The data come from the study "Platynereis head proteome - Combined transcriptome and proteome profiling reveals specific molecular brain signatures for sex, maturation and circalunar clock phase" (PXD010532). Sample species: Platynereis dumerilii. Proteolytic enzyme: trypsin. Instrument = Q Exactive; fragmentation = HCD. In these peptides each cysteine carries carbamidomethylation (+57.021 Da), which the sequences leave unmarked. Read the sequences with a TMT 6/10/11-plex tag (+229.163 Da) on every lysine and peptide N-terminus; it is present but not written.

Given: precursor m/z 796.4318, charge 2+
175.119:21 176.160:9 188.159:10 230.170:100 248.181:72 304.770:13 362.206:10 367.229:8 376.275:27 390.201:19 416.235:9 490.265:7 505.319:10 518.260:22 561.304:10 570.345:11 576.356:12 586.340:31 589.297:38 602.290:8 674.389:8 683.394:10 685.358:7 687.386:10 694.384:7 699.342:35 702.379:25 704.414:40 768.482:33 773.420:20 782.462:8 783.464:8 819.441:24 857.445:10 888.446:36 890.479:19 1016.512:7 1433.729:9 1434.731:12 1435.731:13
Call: CQAIAN[Deamidated]QAEK
Match probability: 99%
PTMs: deamidation on N6
Elemental formula: C61[13C]8H116N16[15N]2O22S
Calculated monoisotopic mass: 1590.8441 Da
Precursor error: +3.1 ppm
Share of listed intensity explained: 57%
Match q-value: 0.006
Order not shown by the fragments: none
Peaks accounted for:
175.119 21 ?
176.160 9 ?
188.159 10 ?
230.170 100 cleaved tag
248.181 72 ?
304.770 13 ?
362.206 10 a1
367.229 8 ?
376.275 27 y1
390.201 19 b1
416.235 9 ?
490.265 7 a2
505.319 10 y2
518.260 22 b2
561.304 10 a3
570.345 11 ?
576.356 12 y3
586.340 31 ?
589.297 38 b3
602.290 8 ?
674.389 8 a4
683.394 10 ?
685.358 7 b4-NH3
687.386 10 y4-NH3
694.384 7 ?
699.342 35 ?
702.379 25 b4
704.414 40 y4
768.482 33 ?
773.420 20 b5
782.462 8 ?
783.464 8 ?
819.441 24 y5
857.445 10 ?
888.446 36 b6
890.479 19 y6
1016.512 7 b7
1433.729 9 ?
1434.731 12 ?
1435.731 13 ?